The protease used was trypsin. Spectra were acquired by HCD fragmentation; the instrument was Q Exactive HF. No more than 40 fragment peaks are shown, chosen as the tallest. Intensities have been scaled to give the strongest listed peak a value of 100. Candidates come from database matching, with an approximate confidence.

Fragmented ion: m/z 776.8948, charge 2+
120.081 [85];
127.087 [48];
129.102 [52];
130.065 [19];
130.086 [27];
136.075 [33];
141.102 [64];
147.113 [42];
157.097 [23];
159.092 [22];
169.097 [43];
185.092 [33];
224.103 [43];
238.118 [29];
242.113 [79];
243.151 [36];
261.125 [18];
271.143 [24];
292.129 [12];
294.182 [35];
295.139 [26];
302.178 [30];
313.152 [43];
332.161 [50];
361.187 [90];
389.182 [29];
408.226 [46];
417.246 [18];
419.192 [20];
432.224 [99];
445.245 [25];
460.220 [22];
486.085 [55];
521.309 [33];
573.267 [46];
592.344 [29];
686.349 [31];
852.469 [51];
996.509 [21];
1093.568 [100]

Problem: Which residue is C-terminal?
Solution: K = lysine.

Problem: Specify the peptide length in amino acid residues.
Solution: 15 residues in total.

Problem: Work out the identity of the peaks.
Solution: 147.113 [y1 +K] | 294.182 [y2 +F] | 408.226 [y3 +N] | 521.309 [y4 +I] | 592.344 [y5 +A] | 852.469 [y7 +PY] | 996.509 [y9 +GS] | 1093.568 [y10 +P] | 169.097 [b2 +AP] | 313.152 [b4 +SG] | 460.220 [b5 +F] | 129.102 [y1-H2O] | 130.086 [y1-NH3] | 238.118 [b3-H2O] | 295.139 [b4-H2O] | 141.102 [a2] | 432.224 [a5] | 157.097 [internal PS-CO] | 185.092 [internal PS] | 224.103 [internal PSG-H2O] | 242.113 [internal PSG] | 261.125 [internal PY] | 292.129 [internal SGF] | 332.161 [internal PYA] | 389.182 [internal PSGF] | 419.192 [internal SPYA] | 445.245 [internal PYAI] | 573.267 [internal PGSPYA] | 120.081 [imm. F] | 136.075 [imm. Y]

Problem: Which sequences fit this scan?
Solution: APSGFPGSPYAINFK, 0.99

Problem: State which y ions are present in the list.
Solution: y1, y2, y3, y4, y5, y7, y9 and y10.